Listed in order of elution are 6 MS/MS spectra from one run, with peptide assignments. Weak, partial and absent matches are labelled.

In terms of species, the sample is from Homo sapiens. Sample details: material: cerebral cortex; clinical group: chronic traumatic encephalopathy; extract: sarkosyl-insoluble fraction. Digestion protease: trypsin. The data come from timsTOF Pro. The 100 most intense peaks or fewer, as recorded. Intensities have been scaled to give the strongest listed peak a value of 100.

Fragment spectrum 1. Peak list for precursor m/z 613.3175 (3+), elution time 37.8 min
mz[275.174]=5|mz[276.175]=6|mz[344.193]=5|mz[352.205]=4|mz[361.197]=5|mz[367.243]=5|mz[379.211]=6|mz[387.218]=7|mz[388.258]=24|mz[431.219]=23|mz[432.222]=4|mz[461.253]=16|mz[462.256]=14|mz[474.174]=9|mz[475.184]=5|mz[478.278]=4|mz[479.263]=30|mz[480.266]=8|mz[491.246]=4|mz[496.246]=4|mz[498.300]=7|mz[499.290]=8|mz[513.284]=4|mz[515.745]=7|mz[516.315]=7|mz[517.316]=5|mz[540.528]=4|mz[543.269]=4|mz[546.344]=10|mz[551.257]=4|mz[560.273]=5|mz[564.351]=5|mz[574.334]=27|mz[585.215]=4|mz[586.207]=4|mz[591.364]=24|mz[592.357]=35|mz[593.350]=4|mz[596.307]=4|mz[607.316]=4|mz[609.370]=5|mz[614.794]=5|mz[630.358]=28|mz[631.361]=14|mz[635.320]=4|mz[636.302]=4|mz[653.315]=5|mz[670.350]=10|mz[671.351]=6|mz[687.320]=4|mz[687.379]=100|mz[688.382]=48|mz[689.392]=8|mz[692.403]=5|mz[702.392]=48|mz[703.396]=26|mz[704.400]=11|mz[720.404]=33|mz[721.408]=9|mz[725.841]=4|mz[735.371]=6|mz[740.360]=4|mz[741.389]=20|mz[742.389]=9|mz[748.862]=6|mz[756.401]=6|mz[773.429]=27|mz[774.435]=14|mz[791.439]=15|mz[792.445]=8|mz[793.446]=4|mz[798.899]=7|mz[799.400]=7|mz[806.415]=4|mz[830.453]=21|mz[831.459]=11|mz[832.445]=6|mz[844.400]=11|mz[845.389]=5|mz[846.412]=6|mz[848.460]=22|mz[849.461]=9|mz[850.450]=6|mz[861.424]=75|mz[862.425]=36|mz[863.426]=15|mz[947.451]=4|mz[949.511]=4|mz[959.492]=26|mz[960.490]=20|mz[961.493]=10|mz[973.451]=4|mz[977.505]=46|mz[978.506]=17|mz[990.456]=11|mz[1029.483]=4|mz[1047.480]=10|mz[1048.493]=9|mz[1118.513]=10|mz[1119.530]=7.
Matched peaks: [(275.174, "y3 +GAK"), (388.258, "y4 +I"), (516.315, "y5 +Q"), (630.358, "y6 +N"), (687.379, "y7 +G"), (344.193, "y7^2+"), (861.424, "y8 +C[Propionamide]"), (431.219, "y8^2+"), (990.456, "y9 +Q[Deamidated]"), (1047.480, "y10 +G"), (1118.513, "y11 +A"), (748.862, "y14^2+ +HIQ"), (479.263, "b4"), (592.357, "b5 +I"), (720.404, "b6 +Q"), (791.439, "b7 +A"), (848.460, "b8 +G"), (977.505, "b9 +Q[Deamidated]"), (725.841, "b13^2+"), (846.412, "b16^2+ +IGA"), (499.290, "y5-NH3"), (670.350, "y7-NH3"), (844.400, "y8-NH3"), (973.451, "y9-NH3"), (551.257, "y11-NH3^2+"), (740.360, "y14-NH3^2+"), (461.253, "b4-H2O"), (574.334, "b5-H2O"), (702.392, "b6-H2O"), (773.429, "b7-H2O"), (387.218, "b7-H2O^2+"), (830.453, "b8-H2O"), (959.492, "b9-H2O"), (564.351, "a5"), (949.511, "a9"), (607.316, "p-H2O^3+"), (379.211, "int. HIQ"), (474.174, "int. C[Propionamide]GNQ"), (478.278, "int. VHIQ"), (480.266, "b4 M+1"), (631.361, "y6 M+1"), (671.351, "y7-NH3 M+1"), (688.382, "y7 M+1"), (703.396, "b6-H2O M+1"), (704.400, "b6-H2O M+2"), (721.408, "b6 M+1"), (774.435, "b7-H2O M+1"), (792.445, "b7 M+1"), (793.446, "b7 M+2"), (831.459, "b8-H2O M+1"), (849.461, "b8 M+1"), (862.425, "y8 M+1"), (863.426, "y8 M+2"), (960.490, "b9-H2O M+1"), (961.493, "b9-H2O M+2"), (978.506, "b9 M+1"), (1048.493, "y10 M+1")]
Peptide call: EIVHIQAGQ[Deamidated]C[Propionamide]GNQIGAK
Match confidence: low, 50%
Competing matches: EIVHLQAGQ[Deamidated]C[Propionamide]GNQIGAK (low, 50%)
The I/L forms fit the peaks equally well.

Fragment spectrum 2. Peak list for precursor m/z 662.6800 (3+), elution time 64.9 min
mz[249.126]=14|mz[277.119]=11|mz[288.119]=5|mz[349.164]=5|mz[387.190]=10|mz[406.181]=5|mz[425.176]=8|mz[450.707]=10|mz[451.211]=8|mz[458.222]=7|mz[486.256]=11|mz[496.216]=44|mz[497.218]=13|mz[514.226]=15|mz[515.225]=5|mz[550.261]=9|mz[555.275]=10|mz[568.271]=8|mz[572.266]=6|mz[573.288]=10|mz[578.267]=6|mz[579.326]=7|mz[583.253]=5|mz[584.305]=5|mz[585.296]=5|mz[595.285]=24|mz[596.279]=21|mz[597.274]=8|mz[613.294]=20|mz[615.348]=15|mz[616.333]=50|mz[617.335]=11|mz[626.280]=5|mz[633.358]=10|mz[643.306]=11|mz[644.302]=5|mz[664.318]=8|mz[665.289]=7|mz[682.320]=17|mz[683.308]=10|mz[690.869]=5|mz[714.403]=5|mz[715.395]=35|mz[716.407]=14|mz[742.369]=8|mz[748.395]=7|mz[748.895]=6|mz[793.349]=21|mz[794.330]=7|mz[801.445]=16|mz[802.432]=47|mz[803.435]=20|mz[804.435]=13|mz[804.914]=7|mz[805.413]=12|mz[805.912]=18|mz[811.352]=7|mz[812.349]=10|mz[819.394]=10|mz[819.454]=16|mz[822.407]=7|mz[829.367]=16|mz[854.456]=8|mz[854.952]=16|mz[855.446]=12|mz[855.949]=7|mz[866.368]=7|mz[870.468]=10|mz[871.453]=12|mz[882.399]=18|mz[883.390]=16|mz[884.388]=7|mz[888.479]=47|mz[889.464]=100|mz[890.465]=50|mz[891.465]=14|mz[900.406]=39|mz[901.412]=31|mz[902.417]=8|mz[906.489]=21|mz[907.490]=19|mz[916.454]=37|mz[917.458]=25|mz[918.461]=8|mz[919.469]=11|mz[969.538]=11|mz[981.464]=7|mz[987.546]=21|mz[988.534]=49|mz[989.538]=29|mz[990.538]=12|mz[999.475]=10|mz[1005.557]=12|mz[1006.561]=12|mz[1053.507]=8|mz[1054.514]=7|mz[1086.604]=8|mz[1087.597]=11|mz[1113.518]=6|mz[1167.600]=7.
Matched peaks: -
Peptide call: none found

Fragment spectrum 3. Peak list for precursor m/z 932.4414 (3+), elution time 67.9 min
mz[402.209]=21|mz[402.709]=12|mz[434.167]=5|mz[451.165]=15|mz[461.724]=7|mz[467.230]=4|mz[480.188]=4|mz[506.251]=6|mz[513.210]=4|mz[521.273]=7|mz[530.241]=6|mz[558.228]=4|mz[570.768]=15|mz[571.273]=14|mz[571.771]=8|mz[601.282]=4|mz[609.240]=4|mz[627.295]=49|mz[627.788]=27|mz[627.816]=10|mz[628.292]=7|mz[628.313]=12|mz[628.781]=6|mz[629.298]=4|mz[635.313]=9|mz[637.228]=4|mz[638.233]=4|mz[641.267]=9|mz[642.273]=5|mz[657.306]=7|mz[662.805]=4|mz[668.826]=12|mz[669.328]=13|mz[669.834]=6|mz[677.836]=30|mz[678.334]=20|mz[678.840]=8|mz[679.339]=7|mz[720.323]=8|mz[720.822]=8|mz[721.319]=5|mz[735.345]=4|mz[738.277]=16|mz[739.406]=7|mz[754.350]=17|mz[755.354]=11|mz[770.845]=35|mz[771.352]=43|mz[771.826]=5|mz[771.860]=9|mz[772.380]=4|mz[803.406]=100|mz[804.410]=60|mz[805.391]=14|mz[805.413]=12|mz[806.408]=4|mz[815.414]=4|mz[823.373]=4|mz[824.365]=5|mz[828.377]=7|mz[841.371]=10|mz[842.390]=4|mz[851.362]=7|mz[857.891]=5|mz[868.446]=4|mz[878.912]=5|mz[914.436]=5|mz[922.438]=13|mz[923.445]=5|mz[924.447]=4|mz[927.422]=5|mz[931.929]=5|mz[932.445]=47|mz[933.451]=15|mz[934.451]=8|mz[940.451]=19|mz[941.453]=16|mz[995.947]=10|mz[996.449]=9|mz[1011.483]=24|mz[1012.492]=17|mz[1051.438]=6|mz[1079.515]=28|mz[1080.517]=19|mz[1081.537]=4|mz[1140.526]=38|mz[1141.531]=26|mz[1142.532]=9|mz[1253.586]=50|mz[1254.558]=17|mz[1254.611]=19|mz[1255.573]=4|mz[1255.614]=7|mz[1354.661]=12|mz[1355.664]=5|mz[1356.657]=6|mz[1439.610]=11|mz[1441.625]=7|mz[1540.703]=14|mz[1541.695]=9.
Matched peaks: [(521.273, "y4"), (635.313, "y5 +N"), (803.406, "y7 +PA"), (402.209, "y7^2+"), (1079.515, "y9 +FE"), (1253.586, "y10 +C[Propionamide]"), (627.295, "y10^2+"), (662.805, "y11^2+ +A"), (1439.610, "y12 +N[Deamidated]"), (720.323, "y12^2+"), (1540.703, "y13 +T"), (770.845, "y13^2+"), (927.422, "y16^2+ +AEI"), (628.313, "b11^2+"), (1356.657, "b12 +T"), (739.406, "y7-CH4SO"), (868.446, "y8-CH4SO"), (914.436, "y8-H2O"), (451.165, "int. C[Propionamide]FE"), (558.228, "int. YHEQ"), (402.709, "y7^2+ M+1"), (720.822, "y12^2+ M+1"), (721.319, "y12^2+ M+2"), (771.352, "y13^2+ M+1"), (771.860, "y13^2+ M+2"), (804.410, "y7 M+1"), (805.413, "y7 M+2"), (1080.517, "y9 M+1"), (1541.695, "y13 M+1")]
Peptide call: AYHEQLTVAEITN[Deamidated]AC[Propionamide]FEPANQM[Oxidation]VK
Match confidence: medium, 70%

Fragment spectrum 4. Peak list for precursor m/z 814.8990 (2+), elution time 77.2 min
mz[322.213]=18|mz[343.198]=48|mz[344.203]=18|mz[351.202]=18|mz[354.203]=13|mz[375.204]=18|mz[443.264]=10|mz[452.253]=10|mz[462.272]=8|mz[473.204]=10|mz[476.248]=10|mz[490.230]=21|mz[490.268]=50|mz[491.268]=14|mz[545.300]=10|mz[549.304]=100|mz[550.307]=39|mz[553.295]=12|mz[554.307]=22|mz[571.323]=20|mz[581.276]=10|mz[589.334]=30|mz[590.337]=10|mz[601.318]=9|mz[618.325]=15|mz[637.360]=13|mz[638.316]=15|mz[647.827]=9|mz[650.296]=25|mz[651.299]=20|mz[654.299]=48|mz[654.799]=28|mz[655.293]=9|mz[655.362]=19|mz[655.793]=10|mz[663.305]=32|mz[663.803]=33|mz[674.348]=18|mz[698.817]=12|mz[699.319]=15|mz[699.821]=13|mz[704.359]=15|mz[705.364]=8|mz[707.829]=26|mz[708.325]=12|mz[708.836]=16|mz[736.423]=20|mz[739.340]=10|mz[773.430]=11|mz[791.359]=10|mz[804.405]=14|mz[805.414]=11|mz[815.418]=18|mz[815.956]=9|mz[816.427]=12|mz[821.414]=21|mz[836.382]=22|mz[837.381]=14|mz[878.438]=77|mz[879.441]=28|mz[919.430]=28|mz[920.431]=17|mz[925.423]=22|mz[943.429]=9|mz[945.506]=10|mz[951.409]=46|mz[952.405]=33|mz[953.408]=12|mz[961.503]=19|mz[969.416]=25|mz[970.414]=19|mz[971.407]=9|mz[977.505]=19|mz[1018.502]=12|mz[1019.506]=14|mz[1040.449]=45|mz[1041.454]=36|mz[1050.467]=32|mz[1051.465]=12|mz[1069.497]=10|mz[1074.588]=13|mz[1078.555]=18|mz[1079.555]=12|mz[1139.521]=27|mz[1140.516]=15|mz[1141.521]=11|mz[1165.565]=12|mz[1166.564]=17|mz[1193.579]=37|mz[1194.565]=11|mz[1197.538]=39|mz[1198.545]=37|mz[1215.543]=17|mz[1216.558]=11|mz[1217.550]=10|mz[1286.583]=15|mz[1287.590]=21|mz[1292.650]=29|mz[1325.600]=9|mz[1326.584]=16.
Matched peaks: [(351.202, "y3 +GFK"), (452.253, "y4 +T"), (549.304, "y5 +P"), (925.423, "y7 +W[Oxidation]C[Propionamide]"), (1040.449, "y8 +D"), (1139.521, "y9 +V"), (1286.583, "y10 +F"), (707.829, "y11^2+ +Q"), (343.198, "b3 +TIQ"), (490.268, "b4 +F"), (589.334, "b5 +V"), (704.359, "b6 +D"), (698.817, "y11-H2O^2+"), (699.319, "y11-NH3^2+"), (571.323, "b5-H2O"), (462.272, "a4"), (375.204, "int. QFV"), (490.230, "int. QFVD"), (344.203, "b3 M+1"), (491.268, "b4 M+1"), (550.307, "y5 M+1"), (590.337, "b5 M+1"), (699.821, "y11-NH3^2+ M+1"), (705.364, "b6 M+1"), (708.325, "y11^2+ M+1"), (1041.454, "y8 M+1"), (1140.516, "y9 M+1"), (1141.521, "y9 M+2"), (1287.590, "y10 M+1")]
Peptide call: TIQFVDW[Oxidation]C[Propionamide]PTGFK
Match confidence: medium, 75%

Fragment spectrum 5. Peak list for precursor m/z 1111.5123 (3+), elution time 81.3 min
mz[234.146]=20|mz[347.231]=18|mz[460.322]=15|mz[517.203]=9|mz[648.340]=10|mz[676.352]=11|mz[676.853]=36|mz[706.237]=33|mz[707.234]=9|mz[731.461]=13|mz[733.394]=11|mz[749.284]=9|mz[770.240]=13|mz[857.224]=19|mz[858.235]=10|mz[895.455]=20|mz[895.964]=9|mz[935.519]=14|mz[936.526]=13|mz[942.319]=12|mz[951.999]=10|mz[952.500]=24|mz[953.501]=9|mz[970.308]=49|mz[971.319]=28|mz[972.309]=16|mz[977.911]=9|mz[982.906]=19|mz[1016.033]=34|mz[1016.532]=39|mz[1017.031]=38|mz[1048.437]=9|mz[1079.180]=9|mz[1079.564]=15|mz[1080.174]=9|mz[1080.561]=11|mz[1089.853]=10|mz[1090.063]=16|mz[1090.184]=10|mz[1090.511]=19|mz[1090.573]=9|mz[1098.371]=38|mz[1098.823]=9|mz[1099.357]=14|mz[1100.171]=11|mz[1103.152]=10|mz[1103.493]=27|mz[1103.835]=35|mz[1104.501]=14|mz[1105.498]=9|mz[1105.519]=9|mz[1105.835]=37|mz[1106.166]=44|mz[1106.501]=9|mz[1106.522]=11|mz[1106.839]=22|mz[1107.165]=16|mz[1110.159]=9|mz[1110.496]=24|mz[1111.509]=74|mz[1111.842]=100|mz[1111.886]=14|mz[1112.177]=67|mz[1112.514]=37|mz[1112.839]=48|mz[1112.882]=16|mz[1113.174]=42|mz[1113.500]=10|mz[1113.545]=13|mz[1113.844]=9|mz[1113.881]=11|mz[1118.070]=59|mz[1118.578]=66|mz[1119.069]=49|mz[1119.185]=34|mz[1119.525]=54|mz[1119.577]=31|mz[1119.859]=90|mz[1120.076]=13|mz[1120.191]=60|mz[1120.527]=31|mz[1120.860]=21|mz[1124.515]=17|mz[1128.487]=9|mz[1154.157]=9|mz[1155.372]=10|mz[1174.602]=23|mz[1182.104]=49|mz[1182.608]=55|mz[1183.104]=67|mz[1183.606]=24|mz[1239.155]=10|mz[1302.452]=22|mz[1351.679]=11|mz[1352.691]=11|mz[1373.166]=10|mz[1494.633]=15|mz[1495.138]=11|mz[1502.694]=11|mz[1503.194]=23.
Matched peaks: [(234.146, "y2 +SK"), (347.231, "y3 +I"), (460.322, "y4 +L"), (731.461, "y7 +GTL"), (935.519, "y9 +GM[Oxidation]"), (1079.564, "y11 +GS"), (1351.679, "y15"), (676.352, "y15^2+"), (895.455, "y19^2+"), (951.999, "y20^2+ +L"), (1016.033, "y21^2+ +Q"), (1118.070, "y23^2+ +GF"), (1182.104, "y24^2+ +Q"), (706.237, "b6"), (857.224, "b7 +C[Trioxidation]"), (970.308, "b8 +L"), (1098.371, "b9 +Q"), (1155.372, "b10 +G"), (1302.452, "b11 +F"), (1048.437, "b19^2+"), (982.906, "b17-NH3^2+"), (942.319, "a8"), (1105.835, "p-NH3^3+"), (1111.509, "p^3+"), (707.234, "b6 M+1"), (858.235, "b7 M+1"), (895.964, "y19^2+ M+1"), (936.526, "y9 M+1"), (971.319, "b8 M+1"), (1016.532, "y21^2+ M+1"), (1017.031, "y21^2+ M+2"), (1080.561, "y11 M+1"), (1106.166, "p-NH3^3+ M+1"), (1106.501, "p-NH3^3+ M+2"), (1106.839, "p-NH3^3+ M+3"), (1111.842, "p^3+ M+1"), (1112.177, "p^3+ M+2"), (1112.514, "p^3+ M+3"), (1118.578, "y23^2+ M+1"), (1182.608, "y24^2+ M+1"), (1183.104, "y24^2+ M+2"), (1183.606, "y24^2+ M+3"), (1352.691, "y15 M+1")]
Peptide call: EAESC[Propionamide]DC[Trioxidation]LQGFQLTHSLGGGTGSGM[Oxidation]GTLLISK
Match confidence: low, 45%
Competing matches: EAESC[Propionamide]DC[Trioxidation]LQGFQLTHSLGGGTGSGM[Oxidation]GTLLLSK (low, 45%)
The I/L forms fit the peaks equally well.

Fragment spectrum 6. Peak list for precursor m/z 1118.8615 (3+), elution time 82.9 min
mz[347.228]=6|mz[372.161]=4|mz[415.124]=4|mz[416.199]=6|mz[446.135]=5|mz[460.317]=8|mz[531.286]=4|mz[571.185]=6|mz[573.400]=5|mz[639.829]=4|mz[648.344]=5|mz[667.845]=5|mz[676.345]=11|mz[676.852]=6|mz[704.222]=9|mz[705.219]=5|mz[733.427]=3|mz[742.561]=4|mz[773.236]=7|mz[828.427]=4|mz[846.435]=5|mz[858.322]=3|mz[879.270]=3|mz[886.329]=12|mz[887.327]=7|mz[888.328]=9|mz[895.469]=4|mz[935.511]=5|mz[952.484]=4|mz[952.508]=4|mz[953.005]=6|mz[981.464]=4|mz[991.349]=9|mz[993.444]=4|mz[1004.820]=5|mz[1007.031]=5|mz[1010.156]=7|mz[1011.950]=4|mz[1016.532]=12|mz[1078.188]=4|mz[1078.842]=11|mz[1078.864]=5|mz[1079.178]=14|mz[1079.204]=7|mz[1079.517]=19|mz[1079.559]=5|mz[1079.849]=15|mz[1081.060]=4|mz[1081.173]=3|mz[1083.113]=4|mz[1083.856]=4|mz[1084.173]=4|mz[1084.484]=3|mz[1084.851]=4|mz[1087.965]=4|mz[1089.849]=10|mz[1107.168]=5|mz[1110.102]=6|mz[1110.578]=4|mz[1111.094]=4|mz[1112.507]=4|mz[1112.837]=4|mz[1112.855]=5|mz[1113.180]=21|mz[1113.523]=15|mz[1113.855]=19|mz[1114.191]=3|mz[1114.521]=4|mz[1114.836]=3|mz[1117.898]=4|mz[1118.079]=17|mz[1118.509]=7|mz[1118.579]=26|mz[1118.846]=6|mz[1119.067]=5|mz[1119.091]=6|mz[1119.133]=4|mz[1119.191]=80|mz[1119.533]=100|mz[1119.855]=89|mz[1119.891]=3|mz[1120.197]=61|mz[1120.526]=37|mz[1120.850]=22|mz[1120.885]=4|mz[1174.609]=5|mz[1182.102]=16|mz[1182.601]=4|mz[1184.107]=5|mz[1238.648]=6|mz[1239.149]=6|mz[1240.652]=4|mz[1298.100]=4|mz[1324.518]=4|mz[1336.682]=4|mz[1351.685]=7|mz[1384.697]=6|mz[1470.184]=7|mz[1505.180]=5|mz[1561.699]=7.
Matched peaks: -
Peptide call: unassigned